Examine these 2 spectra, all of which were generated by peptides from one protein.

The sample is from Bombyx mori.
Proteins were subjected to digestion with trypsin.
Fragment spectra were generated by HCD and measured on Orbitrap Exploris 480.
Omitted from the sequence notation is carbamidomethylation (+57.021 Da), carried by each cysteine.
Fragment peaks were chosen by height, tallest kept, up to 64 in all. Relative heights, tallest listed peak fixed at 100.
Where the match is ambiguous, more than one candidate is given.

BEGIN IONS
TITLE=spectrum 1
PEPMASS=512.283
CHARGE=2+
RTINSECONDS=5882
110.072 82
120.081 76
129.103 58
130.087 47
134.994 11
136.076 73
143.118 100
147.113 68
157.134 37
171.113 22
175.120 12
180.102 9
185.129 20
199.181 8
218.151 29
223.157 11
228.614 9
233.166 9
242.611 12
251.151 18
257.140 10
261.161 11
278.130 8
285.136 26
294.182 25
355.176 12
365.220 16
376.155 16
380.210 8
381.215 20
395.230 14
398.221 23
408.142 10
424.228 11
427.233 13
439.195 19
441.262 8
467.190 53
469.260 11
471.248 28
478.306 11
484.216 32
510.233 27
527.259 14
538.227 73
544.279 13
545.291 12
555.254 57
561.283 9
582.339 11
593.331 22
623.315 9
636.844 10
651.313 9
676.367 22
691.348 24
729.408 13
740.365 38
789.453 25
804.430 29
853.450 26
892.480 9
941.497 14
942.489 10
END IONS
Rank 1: GLLM(ox)DLAFK
Conf.: 0.99
Annotation:
| m/z | ion |
|---|---|
| 120.081 | F immonium |
| 129.103 | y1-H2O |
| 130.087 | y1-NH3 |
| 143.118 | a2 |
| 147.113 | y1 |
| 171.113 | b2 |
| 294.182 | y2 |
| 365.220 | y3 |
| 376.155 | internal LM(ox)D |
| 395.230 | y7-CH4SO++ |
| 427.233 | y7++ |
| 478.306 | y4 |
| 593.331 | y5 |
| 676.367 | y6-CH4SO |
| 740.365 | y6 |
| 789.453 | y7-CH4SO |
| 853.450 | y7 |

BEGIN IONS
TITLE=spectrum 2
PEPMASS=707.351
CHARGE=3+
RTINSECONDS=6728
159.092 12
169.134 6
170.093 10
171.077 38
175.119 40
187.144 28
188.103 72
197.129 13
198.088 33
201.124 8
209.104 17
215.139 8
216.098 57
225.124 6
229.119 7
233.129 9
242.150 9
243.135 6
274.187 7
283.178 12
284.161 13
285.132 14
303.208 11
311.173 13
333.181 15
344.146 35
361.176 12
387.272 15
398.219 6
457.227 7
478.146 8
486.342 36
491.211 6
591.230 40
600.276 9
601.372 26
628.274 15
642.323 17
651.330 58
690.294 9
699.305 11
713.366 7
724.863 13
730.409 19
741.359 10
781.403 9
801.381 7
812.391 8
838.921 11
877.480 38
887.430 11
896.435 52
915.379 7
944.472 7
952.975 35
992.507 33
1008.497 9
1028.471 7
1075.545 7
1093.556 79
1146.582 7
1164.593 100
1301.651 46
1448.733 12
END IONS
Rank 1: NTIDDLFHATDFEDVIVR
Conf.: 0.99
Annotation:
| m/z | ion |
|---|---|
| 175.119 | y1 |
| 187.144 | internal TI-CO |
| 188.103 | a2 |
| 197.129 | internal TI-H2O |
| 198.088 | b2-H2O |
| 201.124 | internal ID-CO |
| 209.104 | internal HA |
| 215.139 | internal TI |
| 216.098 | b2 |
| 229.119 | internal ID |
| 274.187 | y2 |
| 311.173 | b3-H2O |
| 344.146 | internal IDD |
| 387.272 | y3 |
| 398.219 | internal LFH |
| 457.227 | internal IDDL |
| 486.342 | y4 |
| 601.372 | y5 |
| 642.323 | y11-H2O++ |
| 651.330 | y11++ |
| 724.863 | y12++ |
| 730.409 | y6 |
| 781.403 | y13++ |
| 801.381 | b7-H2O |
| 838.921 | y14++ |
| 877.480 | y7 |
| 887.430 | y15-H2O++ |
| 896.435 | y15++ |
| 952.975 | y16++ |
| 992.507 | y8 |
| 1075.545 | y9-H2O |
| 1093.556 | y9 |
| 1146.582 | y10-H2O |
| 1164.593 | y10 |
| 1301.651 | y11 |
| 1448.733 | y12 |

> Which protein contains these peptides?
Bacterial surface antigen (D15) domain-containing protein (101738224, A0A8R2AJZ2).

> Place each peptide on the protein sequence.
NTIDDLFHATDFEDVIVR (66-83), GLLMDLAFK (213-221).

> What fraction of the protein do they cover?
27 of 466 residues, which is 6%.